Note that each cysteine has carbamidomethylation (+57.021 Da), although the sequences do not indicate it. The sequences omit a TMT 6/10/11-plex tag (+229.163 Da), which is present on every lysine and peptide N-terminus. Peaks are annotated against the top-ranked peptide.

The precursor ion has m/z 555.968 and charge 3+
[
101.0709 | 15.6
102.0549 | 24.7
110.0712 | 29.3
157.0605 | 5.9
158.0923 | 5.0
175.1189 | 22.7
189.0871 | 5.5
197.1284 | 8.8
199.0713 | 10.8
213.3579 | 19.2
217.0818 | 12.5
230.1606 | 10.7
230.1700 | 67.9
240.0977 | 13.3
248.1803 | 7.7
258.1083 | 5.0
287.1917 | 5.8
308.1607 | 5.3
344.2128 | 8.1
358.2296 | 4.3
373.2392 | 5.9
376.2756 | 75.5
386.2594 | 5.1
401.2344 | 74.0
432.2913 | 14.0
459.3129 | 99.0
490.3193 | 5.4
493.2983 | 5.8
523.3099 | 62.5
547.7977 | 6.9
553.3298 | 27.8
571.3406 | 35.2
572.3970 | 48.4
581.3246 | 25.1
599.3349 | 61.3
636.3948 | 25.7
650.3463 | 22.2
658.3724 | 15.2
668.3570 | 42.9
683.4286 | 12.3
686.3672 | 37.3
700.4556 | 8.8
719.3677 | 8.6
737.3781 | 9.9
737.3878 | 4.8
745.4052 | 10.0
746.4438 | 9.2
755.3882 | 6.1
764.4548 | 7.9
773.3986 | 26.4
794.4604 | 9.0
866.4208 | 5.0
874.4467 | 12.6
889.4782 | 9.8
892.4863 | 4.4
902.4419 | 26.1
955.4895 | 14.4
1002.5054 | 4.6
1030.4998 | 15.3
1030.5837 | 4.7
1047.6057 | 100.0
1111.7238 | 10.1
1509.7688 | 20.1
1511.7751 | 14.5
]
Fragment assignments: 376.28 [y1 +K], 523.31 [y2 +M(+15.99)], 636.39 [y3 +I], 764.45 [y4 +Q], 287.19 [b1 +G], 344.21 [b2 +G], 401.23 [b3 +G], 599.33 [b5 +PT], 686.37 [b6 +S], 773.40 [b7 +S], 902.44 [b8 +E], 1030.50 [b9 +Q], 459.31 [y2-CH4SO], 572.40 [y3-CH4SO], 700.46 [y4-CH4SO], 746.44 [y4-H2O], 581.32 [b5-H2O], 668.36 [b6-H2O], 755.39 [b7-H2O], 373.24 [a3], 571.34 [a5], 658.37 [a6], 745.41 [a7], 874.45 [a8], 1002.51 [a9], 101.07 [immonium Q], 102.05 [immonium E], 230.17 [intact tag]
Proposed peptides:
1. GGGPTSSEQIM(+15.99)K | very high
Formula: C64[13C]8H122N16[15N]2O24S
Calculated mass: 1664.8809 Da
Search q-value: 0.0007
Order not fixed by the main ion series: P4-T5

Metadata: Taxon: Homo sapiens. Conditions of this sample: material: esophageal biopsy; multiplexed: Barrett's esophagus, paired adjacent normal and non-Barrett's control biopsies. Digestion of the proteins employed trypsin. Which instrument? Q Exactive HF-X. Fragments with a clear isotope pattern were recalculated as singly charged ions.